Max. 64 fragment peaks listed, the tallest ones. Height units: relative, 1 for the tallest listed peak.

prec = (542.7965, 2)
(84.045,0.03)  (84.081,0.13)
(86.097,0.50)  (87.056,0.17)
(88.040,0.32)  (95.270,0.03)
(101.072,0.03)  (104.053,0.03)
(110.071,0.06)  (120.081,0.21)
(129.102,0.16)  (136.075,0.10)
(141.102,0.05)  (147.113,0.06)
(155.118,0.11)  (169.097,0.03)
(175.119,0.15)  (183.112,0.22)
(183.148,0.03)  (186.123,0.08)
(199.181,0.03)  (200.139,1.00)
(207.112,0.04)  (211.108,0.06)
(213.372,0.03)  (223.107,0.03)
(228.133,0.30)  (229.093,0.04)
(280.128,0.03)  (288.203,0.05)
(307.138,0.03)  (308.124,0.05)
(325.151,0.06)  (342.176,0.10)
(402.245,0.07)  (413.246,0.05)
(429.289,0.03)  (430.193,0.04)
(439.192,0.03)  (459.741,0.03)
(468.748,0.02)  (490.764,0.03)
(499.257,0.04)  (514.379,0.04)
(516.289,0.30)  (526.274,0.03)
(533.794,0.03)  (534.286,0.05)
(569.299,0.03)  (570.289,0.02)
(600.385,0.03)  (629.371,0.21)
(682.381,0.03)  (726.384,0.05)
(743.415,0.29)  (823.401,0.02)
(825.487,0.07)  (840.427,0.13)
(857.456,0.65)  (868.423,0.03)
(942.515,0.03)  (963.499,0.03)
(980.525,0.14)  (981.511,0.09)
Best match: NLNNLNNLR
ID confidence: confident
Elemental formula: C44H77N17O15; Matched intensity: 62%; Cleavages seen: 7 of 8; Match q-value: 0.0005; Measured neutral mass: 1083.578 Da
Ion assignments: 175.12: y1 | 288.20: y2 | 402.25: y3 | 516.29: y4 | 629.37: y5 | 743.42: y6 | 857.46: y7 | 228.13: b2 | 342.18: b3 | 569.30: b5 | 499.26: y4-NH3 | 726.38: y6-NH3 | 840.43: y7-NH3 | 211.11: b2-NH3 | 325.15: b3-NH3 | 439.19: b4-NH3 | 87.06: a1 | 200.14: a2 | 533.79: parent-H2O++ | 534.29: parent-NH3++ | 229.09: NN internal | 86.10: imm(L/I)

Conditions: Sample species: Maribacter sp. MAR_2009_72. Cells pelleted, bead-beating lysis, short SDS-PAGE run, in-gel trypsin digestion, C18 desalting; EASY-nLC 1200 with self-packed C18 column, 85 min gradient, Q Exactive HF data-dependent top 15 acquisition, label-free quantification. Conditions of this sample: strain: MAR_2009_72 (DSM 29384); material: cells; medium: HaHa_100V with 0.3 g/L casamino acids; treatment: galactose; dose: 2 g/L; time: harvest at OD600 0.25. Digest: trypsin. The measurements used Q Exactive HF as the mass spectrometer and HCD for fragmentation.